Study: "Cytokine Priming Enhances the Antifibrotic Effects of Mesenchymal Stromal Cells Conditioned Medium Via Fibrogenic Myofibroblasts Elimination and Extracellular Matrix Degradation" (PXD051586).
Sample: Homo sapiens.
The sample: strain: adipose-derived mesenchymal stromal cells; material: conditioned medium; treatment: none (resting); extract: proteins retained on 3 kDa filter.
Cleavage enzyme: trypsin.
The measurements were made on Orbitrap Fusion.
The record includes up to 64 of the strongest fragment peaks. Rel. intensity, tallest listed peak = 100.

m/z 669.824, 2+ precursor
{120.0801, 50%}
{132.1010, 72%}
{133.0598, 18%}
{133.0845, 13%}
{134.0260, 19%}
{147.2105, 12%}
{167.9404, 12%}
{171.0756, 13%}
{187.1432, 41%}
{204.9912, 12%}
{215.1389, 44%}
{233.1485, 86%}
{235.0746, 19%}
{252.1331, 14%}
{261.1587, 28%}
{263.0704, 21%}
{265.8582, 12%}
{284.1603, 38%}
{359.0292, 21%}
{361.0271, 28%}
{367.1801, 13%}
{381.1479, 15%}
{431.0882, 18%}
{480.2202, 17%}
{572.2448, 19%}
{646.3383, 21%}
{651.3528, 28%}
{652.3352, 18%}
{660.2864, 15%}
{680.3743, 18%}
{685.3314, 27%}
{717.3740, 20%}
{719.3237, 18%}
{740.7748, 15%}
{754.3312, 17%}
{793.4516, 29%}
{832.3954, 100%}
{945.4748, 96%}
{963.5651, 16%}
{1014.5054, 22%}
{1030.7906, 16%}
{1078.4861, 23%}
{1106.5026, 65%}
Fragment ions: 132.1010 [y1], 233.1485 [y2], 1078.4861 [y9], 261.1587 [b2], 646.3383 [b5], 717.3740 [b6], 832.3954 [b7], 945.4748 [b8], 1106.5026 [b9], 215.1389 [y2-18], 480.2202 [y8-18^2], 235.0746 [int. C(cm)T-28], 263.0704 [int. C(cm)T], 120.0801 [imm. F]
Assignment: LFTFHADIC(cm)TL, very strong
Elemental formula: C62H91N13O18S | Calculated mass: 1337.6326 Da | Explained intensity: 54% | Cleavages seen: 7 of 10 | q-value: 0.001 | Source protein: Albumin (ALB, P02769) | Protein positions: 529-539 | Specificity: one end was not made by the enzyme | Order not shown by the fragments: L1-F2, T3-H5